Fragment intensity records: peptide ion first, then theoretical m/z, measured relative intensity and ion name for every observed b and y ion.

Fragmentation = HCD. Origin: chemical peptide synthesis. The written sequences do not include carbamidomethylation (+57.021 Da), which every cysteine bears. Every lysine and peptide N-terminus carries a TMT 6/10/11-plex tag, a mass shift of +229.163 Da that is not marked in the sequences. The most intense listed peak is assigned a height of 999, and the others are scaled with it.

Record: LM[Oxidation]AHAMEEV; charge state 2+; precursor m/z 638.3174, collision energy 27
[118.086 20][y1] [247.129 30][y2] [349.696 90][b4^2] [358.158 20][y6^2] [376.171 30][y3] [385.215 250][b5^2] [450.735 220][b6^2] [507.212 50][y4]
[515.257 649][b7^2] [561.327 20][b3] [578.249 20][y5] [579.778 999][b8^2] [698.386 100][b4] [769.423 90][b5] [900.463 60][b6] [1029.506 30][b7]

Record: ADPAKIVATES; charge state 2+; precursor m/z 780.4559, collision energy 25
[235.092 10][y2] [301.207 60][b1] [336.140 10][y3] [407.177 10][y4] [416.234 999][b2] [471.295 80][b5^2] [527.837 160][b6^2] [577.371 490][b7^2]
[612.889 380][b8^2] [663.413 330][b9^2] [727.935 639][b10^2] [976.588 10][y7] [1054.666 20][b6] [1144.677 430][y9] [1153.734 20][b7] [1259.704 30][y10]

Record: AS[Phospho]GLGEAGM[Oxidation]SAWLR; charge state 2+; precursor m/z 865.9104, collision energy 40
[175.119 999][y1] [288.203 180][y2] [301.207 629][b1] [468.206 120][b2] [474.282 110][y3] [525.227 30][b3] [545.319 420][y4] [632.352 250][y5]
[638.311 80][b4] [695.333 60][b5] [824.375 90][b6] [836.408 20][y7] [895.412 50][b7] [952.434 50][b8] [1093.510 30][y10]

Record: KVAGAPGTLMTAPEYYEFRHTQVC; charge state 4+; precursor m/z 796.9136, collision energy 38
[179.048 210][y1] [278.117 60][y2] [294.218 20][b1^2] [343.752 20][b2^2] [379.270 30][b3^2] [407.781 80][b4^2] [443.300 300][b5^2] [491.826 20][b6^2]
[520.337 230][b7^2] [570.861 999][b8^2] [587.428 50][b1] [627.403 689][b9^2] [644.282 20][y5] [686.497 20][b2] [692.923 160][b10^2] [743.447 70][b11^2]
[757.534 20][b3] [778.965 30][b12^2] [800.383 30][y6] [814.555 30][b4] [814.862 20][y12^2] [885.592 150][b5] [947.452 70][y7] [1076.494 40][y8]
[1140.714 30][b8] [1239.557 50][y9] [1253.798 20][b9] [1402.621 30][y10] [1531.663 10][y11] [1628.716 50][y12] [1699.753 10][y13]

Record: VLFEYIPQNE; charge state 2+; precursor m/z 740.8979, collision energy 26
[262.103 40][y2] [329.239 10][b1] [390.162 10][y3] [442.323 20][b2] [487.215 569][y4] [589.391 20][b3] [600.299 10][y5] [718.434 80][b4]
[881.497 430][b5] [994.581 999][b6] [1219.692 60][b8]

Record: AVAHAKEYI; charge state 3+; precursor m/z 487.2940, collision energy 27
[132.102 79][y1] [295.165 105][y2] [304.690 999][b4^2] [340.208 368][b5^2] [400.276 79][b2] [424.208 53][y3] [471.313 789][b3] [495.285 158][y6^2]
[518.837 473][b6^2] [530.803 26][y7^2] [583.358 289][b7^2] [608.372 105][b4] [664.890 79][b8^2] [781.466 184][y4] [852.503 368][y5]

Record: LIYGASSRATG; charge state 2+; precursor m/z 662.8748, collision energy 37
[177.087 120][y2] [343.254 729][b1] [404.225 50][y4] [456.338 569][b2] [491.257 60][y5] [539.316 320][b8^2] [574.835 50][b9^2] [578.289 80][y6]
[619.402 260][b3] [625.359 80][b10^2] [649.326 60][y7] [676.423 360][b4] [706.348 430][y8] [747.460 519][b5] [834.492 250][b6] [869.411 789][y9]
[921.524 140][b7] [982.495 999][y10]